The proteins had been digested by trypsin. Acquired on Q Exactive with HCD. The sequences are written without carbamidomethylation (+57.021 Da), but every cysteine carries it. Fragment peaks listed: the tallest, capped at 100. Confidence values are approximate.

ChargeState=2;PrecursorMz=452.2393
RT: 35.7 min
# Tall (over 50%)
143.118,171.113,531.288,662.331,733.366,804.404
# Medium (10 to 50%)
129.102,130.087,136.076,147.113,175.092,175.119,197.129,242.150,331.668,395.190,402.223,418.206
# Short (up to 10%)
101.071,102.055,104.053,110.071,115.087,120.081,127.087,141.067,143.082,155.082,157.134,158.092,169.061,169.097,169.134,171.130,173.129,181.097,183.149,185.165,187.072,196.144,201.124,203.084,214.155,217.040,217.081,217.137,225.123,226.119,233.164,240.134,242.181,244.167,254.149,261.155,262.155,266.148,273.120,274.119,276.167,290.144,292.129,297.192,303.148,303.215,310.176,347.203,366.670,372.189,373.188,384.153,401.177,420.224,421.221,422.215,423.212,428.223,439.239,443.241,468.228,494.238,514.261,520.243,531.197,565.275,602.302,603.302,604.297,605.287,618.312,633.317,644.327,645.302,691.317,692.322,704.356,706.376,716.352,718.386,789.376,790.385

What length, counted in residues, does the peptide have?
8 residues long.

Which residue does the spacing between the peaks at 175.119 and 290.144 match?
The spacing of 115.025 matches aspartate (D), whose residue mass is 115.027.

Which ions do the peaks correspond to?
- y1, 175.119
- y2, 290.144
- y3, 418.206
- y4, 531.288
- y4 2+, 266.148
- y5, 662.331
- y5 2+, 331.668
- y6, 733.366
- y7, 804.404
- b2, 171.113
- b3, 242.150
- b4, 373.188
- y1-NH3, 158.092
- y2-NH3, 273.120
- y3-NH3, 401.177
- y4-NH3, 514.261
- y5-NH3, 645.302
- a2, 143.118
- a3, 214.155
- int(AA-CO), 115.087
- int(AA), 143.082
- int(AM-CO), 175.092
- int(AM), 203.084
- int(AAM), 274.119
- Q immonium, 101.071
- M immonium, 104.053

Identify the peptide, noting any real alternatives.
VAAMLQDR
Est. probability: 0.99

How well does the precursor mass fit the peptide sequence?
The calculated m/z equals 452.2395; accordingly, the error equals -0.4 ppm.

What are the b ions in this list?
b2, b3 and b4.

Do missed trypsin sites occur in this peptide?
No, none.

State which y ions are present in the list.
y1, y2, y3, y4, y5, y6 and y7.